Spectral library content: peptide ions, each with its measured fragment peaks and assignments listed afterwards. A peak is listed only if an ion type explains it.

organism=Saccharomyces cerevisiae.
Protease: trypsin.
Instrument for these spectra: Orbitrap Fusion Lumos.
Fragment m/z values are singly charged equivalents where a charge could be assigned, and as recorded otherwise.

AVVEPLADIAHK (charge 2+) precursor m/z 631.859
183.149 3 int(PL-CO)
199.144 3 int(VV)
201.124 20 int(VE-CO)
209.104 2 int(AH)
211.144 3 int(PL)
229.119 29 int(VE)
266.162 2 y2-H2O
270.182 15 b3
282.182 2 int(PLA)
284.172 6 y2
300.156 3 int(LAD)
328.187 12 int(VVE)
355.210 5 y3
371.230 3 a4
397.209 5 int(PLAD)
399.225 3 b4
411.223 1 int(EPLA)
423.746 1 y8-H2O^2
468.294 5 y4
496.276 1 b5
510.294 3 int(PLADI)
546.807 1 y10^2
565.310 9 y5-H2O
581.330 4 int(PLADIA)
583.321 4 y5
636.348 15 y6-H2O
654.358 9 y6
749.432 10 y7-H2O
767.442 6 y7
846.484 4 y8-H2O
864.495 100 y8
975.528 17 y9-H2O
993.537 17 y9
1092.605 15 y10
Match confidence: firm, 99%

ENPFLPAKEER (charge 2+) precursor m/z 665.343
216.098 1 a2
217.134 11 int(PF-CO)
226.083 6 b2-H2O
244.093 8 b2
245.129 16 int(PF)
297.193 1 int(PAK)
304.162 7 y2
323.136 5 b3-H2O
324.120 1 b3-NH3
341.145 3 b3
358.214 7 int(PFL)
359.173 1 int(NPF)
426.236 1 int(PAKE)
433.205 2 y3
460.221 4 a4
470.205 4 b4-H2O
471.189 3 b4-NH3
488.215 5 b4
555.278 1 int(PAKEE)
561.300 2 y4
573.302 1 a5
584.273 2 b5-NH3
600.824 2 y10^2
601.301 2 b5
632.338 3 y5
711.380 1 y6-H2O
712.365 4 y6-NH3
729.391 100 y6
842.475 25 y7
989.543 13 y8
1086.596 56 y9
1329.684 8 parent
Match confidence: firm, 99%